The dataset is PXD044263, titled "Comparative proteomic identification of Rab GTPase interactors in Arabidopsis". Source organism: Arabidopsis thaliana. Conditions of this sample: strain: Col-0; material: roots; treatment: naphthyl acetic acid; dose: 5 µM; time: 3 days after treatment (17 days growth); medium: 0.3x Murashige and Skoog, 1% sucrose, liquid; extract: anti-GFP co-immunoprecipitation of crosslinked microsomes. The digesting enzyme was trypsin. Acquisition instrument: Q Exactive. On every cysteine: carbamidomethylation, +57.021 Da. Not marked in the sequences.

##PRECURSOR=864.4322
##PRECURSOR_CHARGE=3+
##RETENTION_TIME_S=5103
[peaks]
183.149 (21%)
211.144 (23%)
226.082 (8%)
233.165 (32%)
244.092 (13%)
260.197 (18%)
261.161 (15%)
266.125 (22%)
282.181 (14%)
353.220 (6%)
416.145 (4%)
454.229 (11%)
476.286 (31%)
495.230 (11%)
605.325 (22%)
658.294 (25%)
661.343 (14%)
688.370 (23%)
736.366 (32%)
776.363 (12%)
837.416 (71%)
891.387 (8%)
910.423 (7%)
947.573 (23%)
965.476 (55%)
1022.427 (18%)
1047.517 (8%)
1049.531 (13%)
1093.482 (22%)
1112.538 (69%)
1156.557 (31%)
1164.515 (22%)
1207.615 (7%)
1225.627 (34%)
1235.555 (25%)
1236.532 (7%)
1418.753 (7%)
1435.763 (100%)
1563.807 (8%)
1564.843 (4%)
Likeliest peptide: GVENVYTQHQPLLFQTMESITR - 0.90
Mods: none
Theoretical neutral mass: 2590.2850 Da
Cleavages seen: 9 of 21
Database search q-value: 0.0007
Protein's organism: Arabidopsis thaliana
Order taken from the database: G1-H9, P11-L12, S19-R22
Fragment ions: 183.149 int PL-CO | 211.144 int PL | 226.082 int EN-H2O | 233.165 int LF-CO | 244.092 int EN | 261.161 int LF | 266.125 int QH | 476.286 y4+ | 495.230 int TQHQ | 605.325 y5+ | 661.343 y11-NH3++ | 736.366 y6+ | 837.416 y7+ | 965.476 y8+ | 1112.538 y9+ | 1156.557 b10+ | 1207.615 y10-H2O+ | 1225.627 y10+ | 1418.753 y12-NH3+ | 1435.763 y12+ | 1563.807 y13+